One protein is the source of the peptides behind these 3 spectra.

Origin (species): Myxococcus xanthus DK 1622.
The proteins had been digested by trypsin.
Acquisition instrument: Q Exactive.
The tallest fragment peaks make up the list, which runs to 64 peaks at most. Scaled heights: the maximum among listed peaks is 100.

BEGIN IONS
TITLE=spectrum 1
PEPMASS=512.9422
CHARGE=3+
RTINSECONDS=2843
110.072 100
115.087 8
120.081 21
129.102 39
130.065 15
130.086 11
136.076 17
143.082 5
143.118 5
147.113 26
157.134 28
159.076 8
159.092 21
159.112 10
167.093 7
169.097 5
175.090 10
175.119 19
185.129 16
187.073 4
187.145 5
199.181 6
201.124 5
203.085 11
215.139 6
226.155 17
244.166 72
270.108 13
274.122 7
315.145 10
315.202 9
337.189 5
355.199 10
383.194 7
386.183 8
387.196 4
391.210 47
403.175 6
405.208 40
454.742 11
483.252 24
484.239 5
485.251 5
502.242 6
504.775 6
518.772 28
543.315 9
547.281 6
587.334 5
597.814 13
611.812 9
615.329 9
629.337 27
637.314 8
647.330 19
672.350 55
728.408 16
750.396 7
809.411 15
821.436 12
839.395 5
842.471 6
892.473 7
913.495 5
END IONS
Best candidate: MRDVLGHVGAWAPK, almost certain, 99%
Assigned peaks: H immonium 110.072; y2 244.166; b6 672.350; b7++ 405.208; y1-H2O 129.102; b10++ 518.772; y6 629.337; y1 147.113; b9++ 483.252; W immonium 159.092; b12++ 647.330; y2-H2O 226.155; y7 728.408; b7 809.411; y1-NH3 130.086; b8++ 454.742; int(GAW) 315.145; y3 315.202; b5 615.329; b11++ 611.812; int(GAWA) 386.183; b3 403.175; b4 502.242; a5 587.334; int(AP) 169.097; b4-H2O 484.239

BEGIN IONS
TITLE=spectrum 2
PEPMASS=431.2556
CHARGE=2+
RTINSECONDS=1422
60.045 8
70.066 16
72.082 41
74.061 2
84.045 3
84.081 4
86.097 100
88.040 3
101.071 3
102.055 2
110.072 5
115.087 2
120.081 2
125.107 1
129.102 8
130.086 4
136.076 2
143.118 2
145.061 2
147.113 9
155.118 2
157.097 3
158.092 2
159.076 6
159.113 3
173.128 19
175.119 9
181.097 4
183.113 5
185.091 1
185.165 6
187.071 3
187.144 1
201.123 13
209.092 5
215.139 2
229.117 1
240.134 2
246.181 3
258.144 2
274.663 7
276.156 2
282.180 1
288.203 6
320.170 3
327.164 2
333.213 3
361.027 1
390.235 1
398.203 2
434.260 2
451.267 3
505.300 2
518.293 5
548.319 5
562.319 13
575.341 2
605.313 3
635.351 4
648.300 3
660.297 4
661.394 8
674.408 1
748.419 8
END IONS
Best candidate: LSVGATSVK, almost certain, 99%
Assigned peaks: L/I immonium 86.097; V immonium 72.082; a2 173.128; b2 201.123; y6 562.319; y1 147.113; y8 748.419; y7 661.394; S immonium 60.045; y1-H2O 129.102; b2-H2O 183.113; K-NH3 immonium 84.081; y1-NH3 130.086; y2 246.181; y3 333.213; int(VG) 157.097; y4 434.260; T immonium 74.061; y5 505.300; b3-H2O 282.180

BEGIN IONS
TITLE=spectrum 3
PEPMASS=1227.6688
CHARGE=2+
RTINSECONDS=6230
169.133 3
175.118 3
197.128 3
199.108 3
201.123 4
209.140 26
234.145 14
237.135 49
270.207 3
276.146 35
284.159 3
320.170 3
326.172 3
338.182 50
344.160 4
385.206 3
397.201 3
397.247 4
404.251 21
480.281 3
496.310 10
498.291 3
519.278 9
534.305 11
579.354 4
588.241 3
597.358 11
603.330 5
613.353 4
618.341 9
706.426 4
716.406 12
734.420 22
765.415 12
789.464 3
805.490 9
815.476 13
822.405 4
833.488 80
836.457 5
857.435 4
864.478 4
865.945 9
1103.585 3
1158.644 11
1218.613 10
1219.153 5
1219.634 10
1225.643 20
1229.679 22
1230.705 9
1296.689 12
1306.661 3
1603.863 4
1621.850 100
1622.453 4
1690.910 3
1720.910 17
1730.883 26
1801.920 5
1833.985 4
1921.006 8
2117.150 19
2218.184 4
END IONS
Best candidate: HVTPVSLVPEVAPYTVFVDGISK, almost certain, 99%
Assigned peaks: y15 1621.850; b8 833.488; b3 338.182; b2 237.135; a2 209.140; b12 1229.679; b7 734.420; y4 404.251; y11 1225.643; y20 2117.150; y16 1720.910; y2 234.145; b8-H2O 815.476; y12 1296.689; y7 765.415; b7-H2O 716.406; b5 534.305; b11 1158.644; int(PVSLV) 496.310; y6 618.341; y5 519.278; a8 805.490; y18 1921.006; b16-H2O++ 836.457; b6-H2O 603.330; precursor-NH3++ 1219.153; int(VTPV) 397.247; y21 2218.184; int(VT) 201.123; a7 706.426; y17 1833.985; y8 864.478; y15-H2O 1603.863; int(PV) 197.128; int(PVS) 284.159; int(PV-CO) 169.133; int(TP) 199.108; int(TPVS) 385.206; b3-H2O 320.170; int(VPE) 326.172

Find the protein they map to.
Aminotransferase, class I (MXAN_0531, Q1DEX3).

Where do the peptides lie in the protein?
HVTPVSLVPEVAPYTVFVDGISK (242-264), MRDVLGHVGAWAPK (286-299), LSVGATSVK (405-413).

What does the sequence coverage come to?
The covered part amounts to 46 of 434 residues (11%).